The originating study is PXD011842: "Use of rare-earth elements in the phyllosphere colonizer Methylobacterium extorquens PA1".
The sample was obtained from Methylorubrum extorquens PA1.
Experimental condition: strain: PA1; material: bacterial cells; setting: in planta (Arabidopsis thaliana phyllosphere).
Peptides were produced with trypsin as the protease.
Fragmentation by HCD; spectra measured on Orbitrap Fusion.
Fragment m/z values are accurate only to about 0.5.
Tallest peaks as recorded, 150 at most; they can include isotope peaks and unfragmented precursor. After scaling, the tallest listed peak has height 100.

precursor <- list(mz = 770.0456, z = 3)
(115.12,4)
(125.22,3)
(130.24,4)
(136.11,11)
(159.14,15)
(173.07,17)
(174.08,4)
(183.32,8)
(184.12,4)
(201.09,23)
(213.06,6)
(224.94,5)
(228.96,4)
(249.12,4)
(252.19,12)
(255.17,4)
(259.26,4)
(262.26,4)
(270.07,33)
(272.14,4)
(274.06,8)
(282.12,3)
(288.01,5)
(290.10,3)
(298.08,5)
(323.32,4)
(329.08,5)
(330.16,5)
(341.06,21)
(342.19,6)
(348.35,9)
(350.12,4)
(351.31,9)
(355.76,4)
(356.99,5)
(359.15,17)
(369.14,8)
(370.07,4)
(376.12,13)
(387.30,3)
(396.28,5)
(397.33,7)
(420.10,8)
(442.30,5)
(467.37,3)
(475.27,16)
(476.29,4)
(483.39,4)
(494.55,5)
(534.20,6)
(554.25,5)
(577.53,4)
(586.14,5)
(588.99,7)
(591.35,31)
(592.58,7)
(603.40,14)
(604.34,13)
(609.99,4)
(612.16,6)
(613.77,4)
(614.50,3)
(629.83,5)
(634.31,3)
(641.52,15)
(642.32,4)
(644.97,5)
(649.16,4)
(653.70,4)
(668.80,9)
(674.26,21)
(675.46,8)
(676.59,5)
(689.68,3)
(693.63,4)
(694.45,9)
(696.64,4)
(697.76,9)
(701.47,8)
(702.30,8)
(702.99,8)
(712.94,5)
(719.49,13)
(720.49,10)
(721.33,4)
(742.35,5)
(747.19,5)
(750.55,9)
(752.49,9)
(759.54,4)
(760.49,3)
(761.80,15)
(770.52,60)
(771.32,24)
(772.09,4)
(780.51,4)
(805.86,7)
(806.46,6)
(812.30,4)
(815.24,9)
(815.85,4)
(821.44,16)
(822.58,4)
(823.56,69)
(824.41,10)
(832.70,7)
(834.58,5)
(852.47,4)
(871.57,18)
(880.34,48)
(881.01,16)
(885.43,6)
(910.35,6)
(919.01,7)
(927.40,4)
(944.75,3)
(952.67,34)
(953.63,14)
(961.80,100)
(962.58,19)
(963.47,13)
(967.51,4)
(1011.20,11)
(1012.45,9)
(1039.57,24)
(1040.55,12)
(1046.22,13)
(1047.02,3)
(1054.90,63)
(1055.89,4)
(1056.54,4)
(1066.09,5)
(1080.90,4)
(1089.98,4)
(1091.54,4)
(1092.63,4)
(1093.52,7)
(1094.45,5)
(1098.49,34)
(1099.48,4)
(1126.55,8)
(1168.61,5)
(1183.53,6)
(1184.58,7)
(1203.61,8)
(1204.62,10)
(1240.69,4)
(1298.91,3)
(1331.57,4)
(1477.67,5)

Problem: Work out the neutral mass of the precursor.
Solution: Applying (m/z − 1.00728) × 3 yields 2307.115 Da.

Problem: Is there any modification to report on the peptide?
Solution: No modification to report.

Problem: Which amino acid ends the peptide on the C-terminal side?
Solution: Lysine, i.e. K.

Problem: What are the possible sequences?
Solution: LSSVYLSNTNHEEDQPPHLK [confident]

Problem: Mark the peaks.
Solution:
- 136.11: imm. Y
- 173.07: a2
- 201.09: b2
- 270.07: b3-H2O
- 288.01: b3
- 359.15: a4
- 369.14: b4-H2O
- 387.30: b4
- 397.33: y3
- 591.35: y5
- 641.52: y16 3+
- 719.49: y6
- 750.55: b7
- 823.56: y14 2+
- 834.58: y7
- 880.34: y15 2+
- 952.67: y16-H2O 2+
- 961.80: y16 2+
- 1011.20: y17 2+
- 1054.90: y18 2+
- 1092.63: y9
- 1098.49: y19 2+

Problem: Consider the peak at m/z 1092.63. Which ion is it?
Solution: You are looking at y9 at m/z 1092.63, which corresponds to the last 9 residues (EEDQPPHLK), charge 1+.

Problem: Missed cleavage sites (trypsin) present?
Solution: No site was missed.

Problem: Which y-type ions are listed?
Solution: y3, y5, y6, y7, y9, y14, y15, y16, y17, y18 and y19.

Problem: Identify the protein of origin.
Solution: Electron transfer flavoprotein-ubiquinone oxidoreductase (KEC54_23795, A0AAX3WCS3), residues 458 to 477; number of other genes with the same peptide: 2.